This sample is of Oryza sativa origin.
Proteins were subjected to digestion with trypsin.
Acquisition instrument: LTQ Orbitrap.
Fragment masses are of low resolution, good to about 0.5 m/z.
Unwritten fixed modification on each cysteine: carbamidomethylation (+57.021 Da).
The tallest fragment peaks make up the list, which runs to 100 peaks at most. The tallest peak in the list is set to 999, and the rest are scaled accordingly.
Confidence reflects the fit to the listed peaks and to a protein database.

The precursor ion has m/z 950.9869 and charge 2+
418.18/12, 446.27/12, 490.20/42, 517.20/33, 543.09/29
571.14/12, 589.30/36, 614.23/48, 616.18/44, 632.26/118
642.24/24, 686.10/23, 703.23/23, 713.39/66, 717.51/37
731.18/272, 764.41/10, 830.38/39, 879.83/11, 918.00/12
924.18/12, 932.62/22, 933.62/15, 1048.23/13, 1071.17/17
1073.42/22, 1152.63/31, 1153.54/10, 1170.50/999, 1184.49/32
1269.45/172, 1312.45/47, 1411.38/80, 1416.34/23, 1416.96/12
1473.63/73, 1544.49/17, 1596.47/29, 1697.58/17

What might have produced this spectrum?
AAVDAGFVPNELQVGQTGK
Chance of being right: 0.99

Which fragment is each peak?
490.20 y_5+, 589.30 y_6+, 717.51 y_7+, 830.38 y_8+, 1073.42 y_10+, 1170.50 y_11+, 1269.45 y_12+, 1473.63 y_14+, 632.26 b_7+, 731.18 b_8+, 1184.49 b_12+, 1312.45 b_13+, 1411.38 b_14+, 1596.47 b_16+, 1152.63 y_11-H2O+, 614.23 b_7-H2O+, 713.39 b_8-H2O+, 703.23 a_8+

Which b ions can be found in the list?
b7, b8, b12, b13, b14 and b16.

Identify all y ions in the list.
y5, y6, y7, y8, y10, y11, y12 and y14.

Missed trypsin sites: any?
Missed cleavages: none.

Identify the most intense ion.
Identity of m/z 1170.50: y_11+ - the last 11 residues (PNELQVGQTGK), charge 1+.